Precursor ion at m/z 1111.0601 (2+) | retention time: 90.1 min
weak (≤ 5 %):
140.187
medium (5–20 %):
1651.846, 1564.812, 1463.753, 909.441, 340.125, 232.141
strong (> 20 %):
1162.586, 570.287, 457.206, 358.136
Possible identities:
#1 [Carbamidomethyl]-DGQVISTSTLPGVQISFSDGR (40%)
Precursor neutral mass: 2220.106 Da
Fragment ions: 232.141 y_2; 909.441 y_8; 1162.586 y_11; 1463.753 y_14; 1564.812 y_15; 1651.846 y_16; 358.136 b_3; 457.206 b_4; 570.287 b_5; 340.125 b_3-H2O

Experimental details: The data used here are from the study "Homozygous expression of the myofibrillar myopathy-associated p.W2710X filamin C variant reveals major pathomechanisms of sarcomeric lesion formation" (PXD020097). organism=Mus musculus. Sample details: material: soleus muscle fiber sarcoplasm, laser-microdissected; extract: tryptic digest. Proteolysis was carried out with trypsin. Instrument: Q Exactive.